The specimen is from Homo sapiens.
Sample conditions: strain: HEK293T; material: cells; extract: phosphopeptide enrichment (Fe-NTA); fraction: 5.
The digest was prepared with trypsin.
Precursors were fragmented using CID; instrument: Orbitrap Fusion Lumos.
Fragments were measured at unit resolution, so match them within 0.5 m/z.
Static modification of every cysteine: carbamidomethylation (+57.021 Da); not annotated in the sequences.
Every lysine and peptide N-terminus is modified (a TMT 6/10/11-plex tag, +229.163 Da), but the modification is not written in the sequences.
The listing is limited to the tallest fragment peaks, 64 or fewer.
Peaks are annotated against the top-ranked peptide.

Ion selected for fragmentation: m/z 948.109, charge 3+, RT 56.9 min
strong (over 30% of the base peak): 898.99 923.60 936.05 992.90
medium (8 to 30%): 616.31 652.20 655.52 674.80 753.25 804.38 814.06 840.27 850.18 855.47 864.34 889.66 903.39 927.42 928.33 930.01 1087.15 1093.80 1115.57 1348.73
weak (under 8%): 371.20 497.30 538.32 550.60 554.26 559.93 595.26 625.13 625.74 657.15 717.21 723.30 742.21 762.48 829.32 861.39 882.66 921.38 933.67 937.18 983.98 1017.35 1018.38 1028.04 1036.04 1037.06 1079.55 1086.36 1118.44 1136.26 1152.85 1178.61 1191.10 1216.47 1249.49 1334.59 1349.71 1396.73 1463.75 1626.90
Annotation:
  371.20 y3
  497.30 y5-98
  538.32 y4
  554.26 y6-98
  559.93 y12-98^2+
  595.26 y5
  652.20 y6
  655.52 y7-98
  674.80 b12^2+
  717.21 b5
  753.25 y7
  814.06 b14^2+
  829.32 y9-98
  840.27 y8
  855.47 y17-98^2+ or b15-18^2+
  861.39 b7
  864.34 b15^2+
  898.99 b16-18^2+ or y18-98^2+
  927.42 y9
  928.33 y9 isotope
  992.90 b18-18^2+
  1087.15 b20-18^2+
  1115.57 y11
  1178.61 y23^2+
  1216.47 y12
  1334.59 b25^2+
  1348.73 b12
  1349.71 b12 isotope
  1396.73 y14-98
  1463.75 b13
  1626.90 b14
Proposed peptide: VTGTEGSSSTLVDYTSTSSTGGS[Phospho]PVR - secure, 98%
Mods: phosphorylation on S23 | Elemental formula: C111[13C]4H190N30[15N]O50P | Share of listed intensity explained: 47% | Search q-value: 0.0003 | From protein: E3 ubiquitin-protein ligase RBBP6 (RBBP6, Q7Z6E9) | Residues: 1255-1280 | Stretches of unproven order: V1-G3, T4-E5, G6-S7, S8-V12, S16-T17, P24-V25